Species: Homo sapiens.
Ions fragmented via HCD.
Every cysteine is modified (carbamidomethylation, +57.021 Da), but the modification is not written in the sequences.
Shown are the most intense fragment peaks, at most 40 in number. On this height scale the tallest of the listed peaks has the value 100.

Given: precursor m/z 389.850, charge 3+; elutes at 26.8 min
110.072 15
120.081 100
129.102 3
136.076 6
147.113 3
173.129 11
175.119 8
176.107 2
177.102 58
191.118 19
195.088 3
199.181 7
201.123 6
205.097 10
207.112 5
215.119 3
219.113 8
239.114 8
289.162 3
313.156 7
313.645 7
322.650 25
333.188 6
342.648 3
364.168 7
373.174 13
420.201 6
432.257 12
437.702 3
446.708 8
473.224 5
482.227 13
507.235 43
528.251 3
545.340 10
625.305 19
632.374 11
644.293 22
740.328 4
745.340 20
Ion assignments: 175.119 = y1, 289.162 = y2, 420.201 = y3, 507.235 = y4, 644.293 = y5, 322.650 = y5^2, 745.340 = y6, 373.174 = y6^2, 446.708 = y7^2, 482.227 = y8^2, 205.097 = b2, 313.645 = y5-H2O^2, 364.168 = y6-H2O^2, 437.702 = y7-H2O^2, 473.224 = y8-H2O^2, 177.102 = a2, 191.118 = int FA-CO, 219.113 = int FA, 239.114 = int TH, 110.072 = immonium H, 120.081 = immonium F
Proposed peptides:
  GFAFTHSMNR	0.99
Mods: none; Elemental formula: C51H74N16O14S; Calculated monoisotopic mass: 1166.5291 Da; Protein match: Carboxypeptidase A5 (CPA5, Q8WXQ8); Position in protein: 242-251; Species: Homo sapiens